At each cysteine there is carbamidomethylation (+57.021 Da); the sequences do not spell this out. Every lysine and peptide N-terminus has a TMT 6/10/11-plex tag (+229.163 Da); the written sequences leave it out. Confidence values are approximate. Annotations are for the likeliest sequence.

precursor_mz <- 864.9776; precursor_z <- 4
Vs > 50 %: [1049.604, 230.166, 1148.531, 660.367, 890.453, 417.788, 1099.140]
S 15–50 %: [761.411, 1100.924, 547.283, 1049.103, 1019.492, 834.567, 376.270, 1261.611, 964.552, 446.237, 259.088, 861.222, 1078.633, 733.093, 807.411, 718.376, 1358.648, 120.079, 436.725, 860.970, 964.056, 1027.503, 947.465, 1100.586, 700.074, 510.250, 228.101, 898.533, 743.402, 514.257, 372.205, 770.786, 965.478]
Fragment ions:
m/z 376.27: y1
m/z 834.57: y3
m/z 417.79: y3(2+)
m/z 1078.63: y5
m/z 898.53: y9(2+)
m/z 964.06: y10(2+)
m/z 1049.10: y12(2+)
m/z 446.24: b2
m/z 547.28: b3
m/z 660.37: b4
m/z 761.41: b5
m/z 890.45: b6
m/z 1019.49: b7
m/z 1148.53: b8
m/z 1261.61: b9
m/z 743.40: b5-H2O
m/z 259.09: internal EE
m/z 120.08: F immonium
m/z 230.17: intact tag
m/z 964.55: y10(2+)+i
m/z 1049.60: y12(2+)+i
Plausible peptides: {"SETITEEELVGLMNKFVEDTKK": "almost certain"}
PTMs: only the fixed ones; Chemical formula: C142[13C]16H262N30[15N]4O48S; Mass error: -12.5 ppm; Backbone bonds with an ion: 14 of 21; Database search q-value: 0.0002; Protein match: Carbonyl reductase [NADPH] 1 (Cbr1, P48758); Location: 160-181; Observed mass: 3455.881 Da

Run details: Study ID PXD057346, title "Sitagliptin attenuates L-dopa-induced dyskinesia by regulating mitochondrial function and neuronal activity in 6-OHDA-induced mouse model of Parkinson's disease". Organism of origin: Mus musculus. Sample details: run type: fraction series; material: striatum; mixed conditions: vehicle + L-dopa and sitagliptin + L-dopa; fraction: fraction 07. The peptides result from digestion with trypsin. The measurements used Orbitrap Exploris 240 as the mass spectrometer and HCD for fragmentation.